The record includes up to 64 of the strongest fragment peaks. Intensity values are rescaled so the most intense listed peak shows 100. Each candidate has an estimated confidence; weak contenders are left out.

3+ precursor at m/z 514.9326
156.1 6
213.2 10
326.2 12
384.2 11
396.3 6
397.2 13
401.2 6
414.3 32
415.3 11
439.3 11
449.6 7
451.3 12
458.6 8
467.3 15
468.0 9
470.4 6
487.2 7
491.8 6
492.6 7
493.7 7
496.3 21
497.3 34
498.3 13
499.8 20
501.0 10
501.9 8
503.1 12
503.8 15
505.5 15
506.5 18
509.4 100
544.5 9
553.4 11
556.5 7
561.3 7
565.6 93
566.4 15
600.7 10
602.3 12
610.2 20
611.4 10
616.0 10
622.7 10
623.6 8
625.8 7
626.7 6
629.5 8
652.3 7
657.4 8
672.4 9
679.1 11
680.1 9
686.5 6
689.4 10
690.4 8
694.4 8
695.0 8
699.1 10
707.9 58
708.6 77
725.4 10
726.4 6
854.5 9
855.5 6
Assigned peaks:
156.1  y1
213.2  y2
326.2  y3
439.3  y4
553.4  y5
610.2  y6
725.4  y7
854.5  y8
491.8  y9 2+
565.6  y10 2+
707.9  y13 2+
414.3  b4
561.3  b5
689.4  b6
467.3  b8 2+
694.4  b13 2+
556.5  y10-H2O 2+
396.3  b4-H2O
397.2  b4-NH3
672.4  b6-NH3
415.3  b4 iso1
611.4  y6 iso1
726.4  y7 iso1
855.5  y8 iso1
Peptide: KGIDFKEDGNILGH
ID confidence: 99%
Mods: none | Precursor error: -5.1 ppm | Bonds covered: 11 of 13 | Measured neutral mass: 1541.776 Da | Cleavage: one end was not made by the enzyme | Residues the ladder does not order: G2-D4

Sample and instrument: organism=Homo sapiens. The sample: strain: MCF-10A; material: cells, GFP-CELF1 immunoprecipitate gel band; genotype: overexpression of GFP-tagged wild-type CELF1; extract: chymotrypsin digest. Enzymatic digestion was performed using chymotrypsin. Recorded with CID fragmentation (instrument: Orbitrap Fusion Lumos). Fragments were measured at unit resolution, so match them within 0.5 m/z.